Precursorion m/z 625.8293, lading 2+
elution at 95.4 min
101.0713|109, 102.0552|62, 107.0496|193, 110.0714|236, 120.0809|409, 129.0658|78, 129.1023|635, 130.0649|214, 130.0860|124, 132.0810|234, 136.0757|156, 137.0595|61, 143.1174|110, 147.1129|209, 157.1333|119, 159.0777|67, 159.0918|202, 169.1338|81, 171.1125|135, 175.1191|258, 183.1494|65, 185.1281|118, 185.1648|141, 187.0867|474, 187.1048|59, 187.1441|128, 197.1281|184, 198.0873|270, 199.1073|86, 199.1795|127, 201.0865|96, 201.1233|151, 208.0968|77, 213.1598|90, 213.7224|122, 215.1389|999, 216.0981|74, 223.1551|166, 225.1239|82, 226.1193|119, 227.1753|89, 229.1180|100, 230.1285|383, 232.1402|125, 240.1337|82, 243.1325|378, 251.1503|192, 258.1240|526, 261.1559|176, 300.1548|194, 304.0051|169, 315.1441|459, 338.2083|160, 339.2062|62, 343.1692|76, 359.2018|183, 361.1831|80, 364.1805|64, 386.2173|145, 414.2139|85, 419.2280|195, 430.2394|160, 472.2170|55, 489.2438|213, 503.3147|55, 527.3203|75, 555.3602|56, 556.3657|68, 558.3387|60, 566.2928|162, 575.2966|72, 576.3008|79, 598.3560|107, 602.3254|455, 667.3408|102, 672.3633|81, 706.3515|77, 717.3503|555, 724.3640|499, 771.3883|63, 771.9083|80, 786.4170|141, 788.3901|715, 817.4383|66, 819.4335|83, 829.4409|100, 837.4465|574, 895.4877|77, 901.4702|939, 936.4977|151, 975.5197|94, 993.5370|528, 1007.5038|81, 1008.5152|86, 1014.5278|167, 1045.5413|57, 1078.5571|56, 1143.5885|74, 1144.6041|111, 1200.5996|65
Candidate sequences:
1. AWGVIGTFGTNK, 99%
Calculated monoisotopic mass: 1249.6455 Da
Explained intensity: 31%
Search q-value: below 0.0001
Neutral mass: 1249.644 Da
Order taken from the database: A1-W2, G9-T10
Matched peaks: 147.1129 y1, 261.1559 y2, 419.2280 y4, 566.2928 y5, 667.3408 y6, 724.3640 y7, 837.4465 y8, 993.5370 y10, 258.1240 b2, 315.1441 b3, 414.2139 b4, 129.1023 y1-H2O, 130.0860 y1-NH3, 706.3515 y7-H2O, 819.4335 y8-H2O, 975.5197 y10-H2O, 230.1285 a2, 386.2173 a4, 120.0809 F immonium, 159.0918 W immonium

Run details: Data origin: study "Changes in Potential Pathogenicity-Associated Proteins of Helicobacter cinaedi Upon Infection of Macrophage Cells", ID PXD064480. Sample organism: Helicobacter cinaedi CCUG 18818 = ATCC BAA-847. Recorded for this sample: strain: ATCC BAA-847. Proteolytic enzyme: trypsin. The instrument was Q Exactive HF.